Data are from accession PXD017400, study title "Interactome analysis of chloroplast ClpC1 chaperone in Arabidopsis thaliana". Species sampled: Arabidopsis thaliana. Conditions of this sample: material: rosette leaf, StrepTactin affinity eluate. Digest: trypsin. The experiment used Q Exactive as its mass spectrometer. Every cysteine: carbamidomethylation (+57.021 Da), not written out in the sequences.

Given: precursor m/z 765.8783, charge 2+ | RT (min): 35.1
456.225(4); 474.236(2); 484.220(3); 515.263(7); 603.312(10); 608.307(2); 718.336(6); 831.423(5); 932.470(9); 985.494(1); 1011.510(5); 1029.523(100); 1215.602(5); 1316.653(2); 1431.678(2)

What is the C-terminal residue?
Arginine, i.e. R.

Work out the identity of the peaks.
603.31 [y5+]; 718.34 [y6+ +D]; 831.42 [y7+ +L]; 932.47 [y8+ +T]; 1029.52 [y9+ +P]; 515.26 [y9++]; 1215.60 [y10+ +W]; 608.31 [y10++]; 1316.65 [y11+ +T]; 1431.68 [y12+ +D]; 1011.51 [y9-H2O+]; 484.22 [b4-H2O+]

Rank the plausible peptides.
VDTWPTLDGELER
Confidence: 0.99
Lower-ranked matches: none in contention